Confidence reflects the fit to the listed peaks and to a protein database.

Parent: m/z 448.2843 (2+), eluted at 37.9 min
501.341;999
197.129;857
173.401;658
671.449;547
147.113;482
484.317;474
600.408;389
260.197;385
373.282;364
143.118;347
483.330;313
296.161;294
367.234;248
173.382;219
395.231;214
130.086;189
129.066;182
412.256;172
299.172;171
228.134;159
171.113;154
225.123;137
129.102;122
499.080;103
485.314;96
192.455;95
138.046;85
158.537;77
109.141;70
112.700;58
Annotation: {"501.34": "y4", "197.13": "a2", "671.45": "y6", "147.11": "y1", "484.32": "y4-NH3", "600.41": "y5", "260.20": "y2", "373.28": "y3", "143.12": "internal AV-CO", "483.33": "y4-H2O", "296.16": "b3", "367.23": "a4", "395.23": "b4", "130.09": "y1-NH3", "412.26": "internal IAVQ", "299.17": "internal AVQ", "228.13": "internal VQ", "171.11": "internal AV", "225.12": "b2", "129.10": "y1-H2O"}
Sequences that fit: {"(pyro)-QIAVQILK": "99%"}
Mods: cyclisation to pyroglutamate on the N-terminus; Formula: C42H74N10O11; Calculated monoisotopic mass: 894.5539 Da; Protein match: UvrABC system protein A (uvrA, A0A0D8FX64); Residues: 459-466; Observed mass: 894.554 Da; Residues the ladder does not order: Q1-I2

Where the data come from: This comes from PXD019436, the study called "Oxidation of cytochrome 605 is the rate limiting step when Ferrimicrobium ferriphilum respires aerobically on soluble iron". This sample is of Ferrimicrobium acidiphilum DSM 19497 origin. The sample: run type: fraction series; strain: DSM 19497; material: cells; fraction: basic reverse phase fraction 11. Proteins were digested with trypsin. How were the spectra acquired? On Orbitrap Fusion, using HCD.